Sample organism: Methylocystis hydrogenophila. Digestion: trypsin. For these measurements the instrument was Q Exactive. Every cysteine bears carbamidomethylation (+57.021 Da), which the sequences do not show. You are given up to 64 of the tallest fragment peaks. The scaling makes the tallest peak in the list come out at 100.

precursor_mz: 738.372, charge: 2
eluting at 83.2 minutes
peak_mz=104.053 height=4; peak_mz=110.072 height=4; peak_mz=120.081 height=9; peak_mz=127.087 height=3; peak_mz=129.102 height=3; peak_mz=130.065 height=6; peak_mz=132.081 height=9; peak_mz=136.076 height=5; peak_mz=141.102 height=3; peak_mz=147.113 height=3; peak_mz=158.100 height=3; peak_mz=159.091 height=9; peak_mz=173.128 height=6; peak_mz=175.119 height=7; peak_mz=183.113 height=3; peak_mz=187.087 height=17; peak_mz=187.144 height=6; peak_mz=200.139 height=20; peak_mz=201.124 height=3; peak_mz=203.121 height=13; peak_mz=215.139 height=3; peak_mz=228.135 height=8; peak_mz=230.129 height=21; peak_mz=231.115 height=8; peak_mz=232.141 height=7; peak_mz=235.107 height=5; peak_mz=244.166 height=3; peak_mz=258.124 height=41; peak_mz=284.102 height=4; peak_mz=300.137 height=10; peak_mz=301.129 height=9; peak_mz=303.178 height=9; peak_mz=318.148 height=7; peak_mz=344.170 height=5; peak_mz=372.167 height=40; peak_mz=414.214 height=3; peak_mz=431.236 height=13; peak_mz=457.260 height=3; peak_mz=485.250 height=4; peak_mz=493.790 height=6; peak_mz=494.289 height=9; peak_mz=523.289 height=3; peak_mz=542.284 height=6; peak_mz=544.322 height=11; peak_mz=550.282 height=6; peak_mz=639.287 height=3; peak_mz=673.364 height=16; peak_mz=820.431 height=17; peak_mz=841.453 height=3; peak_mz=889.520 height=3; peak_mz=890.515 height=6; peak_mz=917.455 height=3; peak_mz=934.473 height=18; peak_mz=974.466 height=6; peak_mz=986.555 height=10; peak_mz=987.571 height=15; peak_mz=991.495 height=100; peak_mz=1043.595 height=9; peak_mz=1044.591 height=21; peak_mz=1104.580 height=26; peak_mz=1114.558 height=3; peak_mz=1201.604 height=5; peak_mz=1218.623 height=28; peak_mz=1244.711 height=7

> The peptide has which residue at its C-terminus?
Arginine, i.e. R.

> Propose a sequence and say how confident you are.
AWNIGNFEIQAGR
ID confidence: firm

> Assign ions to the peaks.
y(1) = 175.119, y(2) = 232.141, y(3) = 303.178, y(4) = 431.236, y(5) = 544.322, y(6) = 673.364, y(7) = 820.431, y(8) = 934.473, y(9) = 991.495, y(10) = 1104.580, y(11) = 1218.623, b(2) = 258.124, b(3) = 372.167, b(4) = 485.250, y(4)-NH3 = 414.214, y(8)-NH3 = 917.455, y(9)-NH3 = 974.466, y(11)-NH3 = 1201.604, b(6)-NH3 = 639.287, a(2) = 230.129, a(3) = 344.170, a(4) = 457.260, int(NI-CO) = 200.139, int(NI) = 228.135, int(WN) = 301.129, immonium F = 120.081, immonium W = 159.091
Likely interfering peptide: MVSIGPPLGVYGGVK/2 at m/z 737.41, with y(1) = 147.113, b(2) = 231.115, b(3) = 318.148, y(5) = 523.289, y(9) = 889.520, y(11) = 1043.595